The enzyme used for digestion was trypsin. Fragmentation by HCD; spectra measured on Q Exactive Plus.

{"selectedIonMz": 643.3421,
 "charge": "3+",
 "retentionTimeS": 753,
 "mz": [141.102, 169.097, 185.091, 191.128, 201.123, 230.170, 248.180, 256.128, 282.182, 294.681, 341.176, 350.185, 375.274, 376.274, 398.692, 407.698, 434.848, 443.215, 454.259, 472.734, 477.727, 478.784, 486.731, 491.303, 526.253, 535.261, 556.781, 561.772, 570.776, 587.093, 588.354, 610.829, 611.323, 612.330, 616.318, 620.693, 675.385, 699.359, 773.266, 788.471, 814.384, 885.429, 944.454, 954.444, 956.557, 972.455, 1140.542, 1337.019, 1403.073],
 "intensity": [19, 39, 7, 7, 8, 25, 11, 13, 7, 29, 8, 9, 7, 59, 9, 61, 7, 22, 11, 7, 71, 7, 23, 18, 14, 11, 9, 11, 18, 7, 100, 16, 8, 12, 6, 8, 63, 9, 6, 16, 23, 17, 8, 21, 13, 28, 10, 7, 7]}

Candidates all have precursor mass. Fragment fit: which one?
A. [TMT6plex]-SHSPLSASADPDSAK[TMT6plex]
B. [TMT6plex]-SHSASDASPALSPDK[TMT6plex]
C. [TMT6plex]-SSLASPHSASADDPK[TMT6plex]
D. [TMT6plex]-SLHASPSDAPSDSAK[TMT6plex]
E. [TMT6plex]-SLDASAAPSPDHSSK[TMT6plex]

Answer: B, [TMT6plex]-SHSASDASPALSPDK[TMT6plex].

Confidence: near certain, 99%
Peak identities: 141.10 = internal-PA-CO, 169.10 = internal-PA, 185.09 = internal-SP, 201.12 = internal-LS, 230.17 = tag ion, 256.13 = internal-ASP, 282.18 = internal-PAL, 294.68 = y3(2+), 341.18 = b5-H2O(2+), 350.19 = b5(2+), 376.27 = y1, 398.69 = b6-H2O(2+), 407.70 = b6(2+), 443.22 = b7(2+), 454.26 = b2, 477.73 = b8-H2O(2+), 478.78 = y7(2+), 486.73 = b8(2+), 491.30 = y2, 526.25 = b9-H2O(2+), 535.26 = b9(2+), 561.77 = b10-H2O(2+), 570.78 = b10(2+), 588.35 = y3, 612.33 = b4, 675.39 = y4, 699.36 = b5, 788.47 = y5, 814.38 = b6, 885.43 = b7, 944.45 = a8, 954.44 = b8-H2O, 956.56 = y7, 972.46 = b8, 1140.54 = b10